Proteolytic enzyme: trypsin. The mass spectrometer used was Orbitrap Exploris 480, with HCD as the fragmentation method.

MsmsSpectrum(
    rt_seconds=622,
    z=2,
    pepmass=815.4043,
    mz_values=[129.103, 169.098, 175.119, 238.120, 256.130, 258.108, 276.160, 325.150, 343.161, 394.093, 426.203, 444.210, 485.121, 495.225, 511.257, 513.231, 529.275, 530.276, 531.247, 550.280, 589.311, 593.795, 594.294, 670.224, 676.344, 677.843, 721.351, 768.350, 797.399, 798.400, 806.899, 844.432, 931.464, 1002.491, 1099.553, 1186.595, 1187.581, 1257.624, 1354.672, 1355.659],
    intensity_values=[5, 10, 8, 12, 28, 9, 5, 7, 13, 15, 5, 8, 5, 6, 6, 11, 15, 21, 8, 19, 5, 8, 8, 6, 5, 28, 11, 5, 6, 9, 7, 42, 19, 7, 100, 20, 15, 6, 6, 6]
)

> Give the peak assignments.
int PA (169.098), y1 (175.119), int SPA-H2O (238.120), int SPA (256.130), b3-H2O (258.108), int SPAS (343.161), b5-H2O (426.203), b5 (444.210), int PASPAS (511.257), b6-H2O (513.231), b6 (531.247), y12²⁺ (550.280), y6 (589.311), y13²⁺ (593.795), y13²⁺ iso1 (594.294), y7 (676.344), y15²⁺ (677.843), y16²⁺ (721.351), b9-H2O (768.350), y9 (844.432), y10 (931.464), y11 (1002.491), y12 (1099.553), y13 (1186.595), y14 (1257.624), y15 (1354.672)

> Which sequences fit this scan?
* STSPASPASPASAGNATR, probability 99%

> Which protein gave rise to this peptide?
5-formyltetrahydrofolate cyclo-ligase (DVU_0366, Q72F49, Nitratidesulfovibrio vulgaris), residues 6 to 23.

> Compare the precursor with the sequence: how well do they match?
That is an error of +11.4 ppm, since the calculated m/z is 815.3950.